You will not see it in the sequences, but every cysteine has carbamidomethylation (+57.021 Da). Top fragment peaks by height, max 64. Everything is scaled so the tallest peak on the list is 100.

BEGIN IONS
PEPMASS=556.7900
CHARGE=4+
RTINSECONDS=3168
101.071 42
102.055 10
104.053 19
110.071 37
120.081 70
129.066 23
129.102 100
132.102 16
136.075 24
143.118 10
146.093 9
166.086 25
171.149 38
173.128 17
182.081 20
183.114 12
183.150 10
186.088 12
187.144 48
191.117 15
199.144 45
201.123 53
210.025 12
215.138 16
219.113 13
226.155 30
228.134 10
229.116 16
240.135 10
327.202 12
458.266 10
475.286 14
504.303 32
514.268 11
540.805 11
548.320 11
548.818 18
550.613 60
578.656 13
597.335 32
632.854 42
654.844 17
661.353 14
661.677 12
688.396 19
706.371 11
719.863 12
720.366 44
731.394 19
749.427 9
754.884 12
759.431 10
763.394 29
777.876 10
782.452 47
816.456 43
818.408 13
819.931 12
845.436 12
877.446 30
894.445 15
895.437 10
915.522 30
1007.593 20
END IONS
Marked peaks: 132.102 (y1+ +L); 782.452 (y7+); 1007.593 (y9+ +PK); 504.303 (y9++); 597.335 (y11++ +GE); 632.854 (y12++ +A); 706.371 (y13++ +M(+15.99)); 763.394 (y14++ +N); 819.931 (y15++ +I); 877.446 (y16++ +D); 129.066 (b2+ +AG); 731.394 (y14-CH4SO++); 754.884 (y14-NH3++); 101.071 (a2+); 102.055 (immonium E); 104.053 (immonium M)
Peptide: AGQTLDINM(+15.99)AGEPKPDRPKGL
Confidence: high
Modifications: oxidation on M9 | Formula: C94H158N28O32S | Calculated monoisotopic mass: 2223.1318 Da | Precursor mass error: -0.4 ppm | Intensity explained: 27% | Protein match: RNA-binding protein Raly (RALY, Q9UKM9) | Measured neutral mass: 2223.131 Da

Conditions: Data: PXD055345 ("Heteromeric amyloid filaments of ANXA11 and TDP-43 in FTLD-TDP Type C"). Sample: Homo sapiens. Recorded for this sample: material: prefrontal cortex, sarkosyl-insoluble filament extract; clinical group: FTLD-TDP type C; extract: sarkosyl-insoluble, chymotrypsin digest; fraction: 4. Digestion of the proteins employed chymotrypsin. Recorded with HCD fragmentation (instrument: Q Exactive Plus).